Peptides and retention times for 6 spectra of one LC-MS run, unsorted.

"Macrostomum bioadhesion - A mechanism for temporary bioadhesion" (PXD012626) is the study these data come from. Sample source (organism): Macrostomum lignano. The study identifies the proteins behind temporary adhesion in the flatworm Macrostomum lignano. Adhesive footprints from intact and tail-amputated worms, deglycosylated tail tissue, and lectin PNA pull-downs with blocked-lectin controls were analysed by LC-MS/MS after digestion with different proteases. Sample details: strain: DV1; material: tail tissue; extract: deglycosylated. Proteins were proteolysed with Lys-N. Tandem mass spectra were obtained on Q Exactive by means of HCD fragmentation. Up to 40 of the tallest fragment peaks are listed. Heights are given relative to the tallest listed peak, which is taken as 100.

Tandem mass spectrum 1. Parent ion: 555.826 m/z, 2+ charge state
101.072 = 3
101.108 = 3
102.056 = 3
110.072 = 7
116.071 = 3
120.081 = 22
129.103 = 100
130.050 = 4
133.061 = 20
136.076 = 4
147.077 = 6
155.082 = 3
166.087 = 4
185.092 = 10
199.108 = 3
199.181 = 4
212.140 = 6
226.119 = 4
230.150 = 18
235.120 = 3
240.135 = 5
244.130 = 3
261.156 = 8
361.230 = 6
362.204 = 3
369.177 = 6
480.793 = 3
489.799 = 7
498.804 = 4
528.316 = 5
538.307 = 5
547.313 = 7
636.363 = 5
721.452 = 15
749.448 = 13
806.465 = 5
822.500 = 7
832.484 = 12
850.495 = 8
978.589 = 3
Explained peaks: 133.061: y1 | 261.156: y2 | 362.204: y3 | 636.363: b5 | 749.448: b6 | 850.495: b7 | 978.589: b8 | 489.799: b8(2+) | 244.130: y2-NH3 | 832.484: b7-H2O | 480.793: b8-H2O(2+) | 101.108: a1 | 721.452: a6 | 822.500: a7 | 547.313: precursor-NH3(2+) | 120.081: immonium F
Match: KRFFGITKN
Chance of being right: 99%
Elution time: 23.8 minutes

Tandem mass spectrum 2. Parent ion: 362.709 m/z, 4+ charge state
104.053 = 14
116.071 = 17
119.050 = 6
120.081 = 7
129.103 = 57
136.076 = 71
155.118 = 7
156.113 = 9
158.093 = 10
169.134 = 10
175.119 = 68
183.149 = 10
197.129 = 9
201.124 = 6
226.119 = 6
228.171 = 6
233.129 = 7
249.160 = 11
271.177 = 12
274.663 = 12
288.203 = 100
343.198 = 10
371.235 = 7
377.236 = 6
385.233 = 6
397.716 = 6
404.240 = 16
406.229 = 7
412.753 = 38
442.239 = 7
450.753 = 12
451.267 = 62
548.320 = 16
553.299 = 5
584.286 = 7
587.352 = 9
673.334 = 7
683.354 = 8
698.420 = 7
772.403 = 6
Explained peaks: 175.119: y1 | 288.203: y2 | 451.267: y3 | 548.320: y4 | 274.663: y4(2+) | 228.171: b2 | 343.198: b3 | 698.420: b6 | 450.753: b8(2+) | 158.093: y1-NH3 | 271.177: y2-NH3 | 553.299: b5-NH3 | 406.229: b7-H2O(2+) | 442.239: b8-NH3(2+) | 104.053: immonium M | 136.076: immonium Y
Match: KVDINKMAPYIR
Chance of being right: 99%
Elution time: 32.2 minutes

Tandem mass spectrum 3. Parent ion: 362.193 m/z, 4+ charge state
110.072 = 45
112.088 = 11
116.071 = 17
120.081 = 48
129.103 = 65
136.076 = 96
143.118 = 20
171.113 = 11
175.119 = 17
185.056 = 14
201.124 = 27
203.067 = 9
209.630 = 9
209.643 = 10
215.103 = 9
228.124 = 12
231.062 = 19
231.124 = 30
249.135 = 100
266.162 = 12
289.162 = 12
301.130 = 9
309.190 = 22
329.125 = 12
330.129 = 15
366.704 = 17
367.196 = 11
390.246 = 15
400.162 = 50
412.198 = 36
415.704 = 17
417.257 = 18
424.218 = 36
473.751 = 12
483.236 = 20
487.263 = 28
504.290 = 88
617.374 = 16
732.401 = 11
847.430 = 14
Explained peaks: 289.162: y2 | 417.257: y3 | 504.290: y4 | 617.374: y5 | 309.190: y5(2+) | 732.401: y6 | 366.704: y6(2+) | 847.430: y7 | 424.218: y7(2+) | 473.751: y8(2+) | 266.162: b2 | 487.263: y4-NH3 | 415.704: y7-NH3(2+) | 249.135: b2-NH3 | 412.198: b3-NH3 | 483.236: b4-NH3 | 143.118: int(AV-CO) | 171.113: int(AV) | 201.124: int(IS) | 203.067: int(DD-CO) | 215.103: int(VD) | 231.062: int(DD) | 301.130: int(HY) | 330.129: int(VDD) | 110.072: immonium H | 112.088: immonium R-NH3 | 136.076: immonium Y
Match: KHYAVDDISKRN
Chance of being right: 99%
Elution time: 17.7 minutes

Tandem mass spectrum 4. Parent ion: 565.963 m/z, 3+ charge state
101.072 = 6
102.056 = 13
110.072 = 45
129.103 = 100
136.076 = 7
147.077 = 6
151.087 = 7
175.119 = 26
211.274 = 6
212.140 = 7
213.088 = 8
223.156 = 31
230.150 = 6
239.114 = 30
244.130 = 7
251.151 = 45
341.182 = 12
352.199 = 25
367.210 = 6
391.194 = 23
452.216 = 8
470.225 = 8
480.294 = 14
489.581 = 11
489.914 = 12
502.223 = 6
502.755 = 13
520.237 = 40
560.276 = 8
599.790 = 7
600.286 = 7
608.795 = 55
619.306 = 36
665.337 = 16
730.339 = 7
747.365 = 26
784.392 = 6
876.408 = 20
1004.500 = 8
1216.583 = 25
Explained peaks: 175.119: y1 | 391.194: y3 | 520.237: y4 | 619.306: y5 | 747.365: y6 | 876.408: y7 | 1004.500: y8 | 502.755: y8(2+) | 1216.583: y10 | 608.795: y10(2+) | 665.337: y11(2+) | 489.581: y12(3+) | 784.392: y13(2+) | 230.150: b2 | 367.210: b3 | 480.294: b4 | 502.223: y4-H2O | 730.339: y6-NH3 | 599.790: y10-H2O(2+) | 600.286: y10-NH3(2+) | 212.140: b2-H2O | 213.088: int(PD) | 223.156: int(HL-CO) | 239.114: int(TH) | 244.130: int(DK) | 251.151: int(HL) | 341.182: int(PDK) | 352.199: int(THL) | 470.225: int(PDKE) | 101.072: immonium Q | 102.056: immonium E | 110.072: immonium H | 489.914: y12(3+)+i
Match: KTHLPDKEQVESER
Chance of being right: 99%
Elution time: 18.8 minutes

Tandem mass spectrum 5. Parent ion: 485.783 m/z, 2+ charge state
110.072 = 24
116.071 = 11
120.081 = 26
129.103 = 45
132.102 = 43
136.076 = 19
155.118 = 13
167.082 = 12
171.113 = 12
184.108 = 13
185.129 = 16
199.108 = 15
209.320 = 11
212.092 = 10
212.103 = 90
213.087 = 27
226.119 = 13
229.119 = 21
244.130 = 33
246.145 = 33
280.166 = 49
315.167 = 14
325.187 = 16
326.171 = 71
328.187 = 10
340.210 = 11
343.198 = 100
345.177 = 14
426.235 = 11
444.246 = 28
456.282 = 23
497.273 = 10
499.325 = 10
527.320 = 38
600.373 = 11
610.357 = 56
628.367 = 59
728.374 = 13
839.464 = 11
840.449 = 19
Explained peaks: 132.102: y1 | 246.145: y2 | 444.246: y4 | 244.130: b2 | 343.198: b3 | 456.282: b4 | 527.320: b5 | 628.367: b6 | 839.464: b8 | 229.119: y2-NH3 | 426.235: y4-H2O | 497.273: y5-H2O | 226.119: b2-H2O | 325.187: b3-H2O | 326.171: b3-NH3 | 610.357: b6-H2O | 499.325: a5 | 600.373: a6 | 171.113: int(TP-CO) | 184.108: int(PN-CO) | 185.129: int(LA) | 199.108: int(TP) | 212.103: int(PN) | 328.187: int(DVL)
Match: KDVLATPNL
Chance of being right: 99%
Elution time: 35.5 minutes

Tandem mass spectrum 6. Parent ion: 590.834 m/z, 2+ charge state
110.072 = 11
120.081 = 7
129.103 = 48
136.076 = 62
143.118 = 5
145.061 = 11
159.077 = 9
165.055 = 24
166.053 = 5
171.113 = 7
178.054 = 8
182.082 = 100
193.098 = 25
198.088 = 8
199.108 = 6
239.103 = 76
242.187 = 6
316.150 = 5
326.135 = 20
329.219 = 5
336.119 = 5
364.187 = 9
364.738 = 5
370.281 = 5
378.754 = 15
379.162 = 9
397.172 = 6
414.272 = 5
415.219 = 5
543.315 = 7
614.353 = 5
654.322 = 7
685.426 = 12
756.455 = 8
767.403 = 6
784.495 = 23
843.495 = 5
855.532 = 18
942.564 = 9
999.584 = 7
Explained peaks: 182.082: y1 | 239.103: y2 | 326.135: y3 | 397.172: y4 | 242.187: b2 | 370.281: b3 | 685.426: b6 | 784.495: b7 | 855.532: b8 | 942.564: b9 | 999.584: b10 | 379.162: y4-H2O | 143.118: int(VA-CO) | 145.061: int(SG) | 159.077: int(AS) | 171.113: int(VA) | 316.150: int(DSL) | 415.219: int(DSLV) | 136.076: immonium Y
Match: KLKDSLVASGY
Chance of being right: 99%
Elution time: 28.1 minutes